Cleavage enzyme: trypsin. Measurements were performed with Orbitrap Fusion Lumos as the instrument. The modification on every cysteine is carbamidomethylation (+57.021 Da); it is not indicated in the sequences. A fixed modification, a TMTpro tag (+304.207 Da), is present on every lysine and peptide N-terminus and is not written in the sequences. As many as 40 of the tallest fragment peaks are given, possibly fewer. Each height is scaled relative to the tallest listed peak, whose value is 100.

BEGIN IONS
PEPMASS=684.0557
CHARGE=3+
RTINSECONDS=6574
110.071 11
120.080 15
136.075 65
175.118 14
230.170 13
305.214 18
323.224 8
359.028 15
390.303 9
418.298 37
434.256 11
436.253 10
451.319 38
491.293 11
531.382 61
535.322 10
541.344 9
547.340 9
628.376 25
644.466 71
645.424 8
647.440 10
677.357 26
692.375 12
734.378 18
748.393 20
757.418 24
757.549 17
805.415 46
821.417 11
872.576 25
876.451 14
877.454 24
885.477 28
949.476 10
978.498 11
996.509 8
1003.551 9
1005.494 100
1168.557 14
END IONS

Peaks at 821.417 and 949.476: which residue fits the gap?
The spacing of 128.059 matches glutamine (Q), whose residue mass is 128.059.

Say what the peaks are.
y_1+ 175.118, cleaved tag 305.214, a_1+ 390.303, b_1+ 418.298, b_2+ 531.382, y_5-CH4SO+ 541.344, y_6-CH4SO+ 628.376, b_3+ 644.466, y_6+ 692.375, y_7-CH4SO+ 757.418, b_4+ 757.549, y_7+ 821.417, b_5+ 872.576, y_8-CH4SO+ 885.477, y_8+ 949.476

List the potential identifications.
LLLLDTQQESGM[Oxidation]LLR
Confidence: 99%
Runners-up: -

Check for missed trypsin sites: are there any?
None were missed.

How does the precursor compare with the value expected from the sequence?
The calculated m/z is 684.0561, so the error is -0.6 ppm.

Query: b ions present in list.
b1, b2, b3, b4 and b5.